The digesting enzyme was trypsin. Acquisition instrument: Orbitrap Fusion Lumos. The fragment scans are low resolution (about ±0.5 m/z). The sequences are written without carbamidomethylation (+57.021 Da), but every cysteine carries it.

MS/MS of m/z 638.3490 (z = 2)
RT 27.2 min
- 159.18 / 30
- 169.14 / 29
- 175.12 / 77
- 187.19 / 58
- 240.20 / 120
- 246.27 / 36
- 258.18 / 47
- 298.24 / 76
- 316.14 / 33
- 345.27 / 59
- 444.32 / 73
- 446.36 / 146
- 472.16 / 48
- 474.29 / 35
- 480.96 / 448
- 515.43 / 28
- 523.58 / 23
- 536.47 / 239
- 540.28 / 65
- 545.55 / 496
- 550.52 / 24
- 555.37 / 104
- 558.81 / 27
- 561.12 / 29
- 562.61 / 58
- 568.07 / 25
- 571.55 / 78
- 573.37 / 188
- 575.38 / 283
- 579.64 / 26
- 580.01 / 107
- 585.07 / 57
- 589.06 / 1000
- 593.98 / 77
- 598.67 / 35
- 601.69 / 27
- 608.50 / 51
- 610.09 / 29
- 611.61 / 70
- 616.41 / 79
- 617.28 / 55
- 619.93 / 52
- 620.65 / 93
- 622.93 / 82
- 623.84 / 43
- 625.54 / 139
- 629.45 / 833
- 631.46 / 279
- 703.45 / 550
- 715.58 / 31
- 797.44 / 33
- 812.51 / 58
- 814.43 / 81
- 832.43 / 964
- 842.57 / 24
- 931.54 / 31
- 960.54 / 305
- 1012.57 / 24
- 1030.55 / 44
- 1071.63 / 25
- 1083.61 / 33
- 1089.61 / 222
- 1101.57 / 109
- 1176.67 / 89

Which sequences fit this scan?
VSEKEKETVAR
Est. probability: 0.99

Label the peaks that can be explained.
159.18 a(2), 169.14 b(2)-18, 175.12 y(1), 187.19 b(2), 246.27 y(2), 298.24 b(3)-18, 316.14 b(3), 345.27 y(3), 444.32 b(4), 446.36 y(4), 480.96 y(8)^2, 536.47 y(9)-18^2, 545.55 y(9)^2, 555.37 b(5)-18, 573.37 b(5), 575.38 y(5), 580.01 y(10)-18^2, 589.06 y(10)^2, 629.45 precursor-18^2, 703.45 y(6), 812.51 b(7)-18, 814.43 y(7)-18, 832.43 y(7), 931.54 b(8), 960.54 y(8), 1012.57 b(9)-18, 1030.55 b(9), 1071.63 y(9)-18, 1083.61 b(10)-18, 1089.61 y(9), 1101.57 b(10), 1176.67 y(10)

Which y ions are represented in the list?
y1, y2, y3, y4, y5, y6, y7, y8, y9 and y10.

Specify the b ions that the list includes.
b2, b3, b4, b5, b8, b9 and b10.

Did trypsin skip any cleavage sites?
Cleavage did not occur after K4 and K6; the total is 2.

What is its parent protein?
Syntaxin-12 isoform X1 (STX12, A0ABM5ESS6), residues 183 to 193.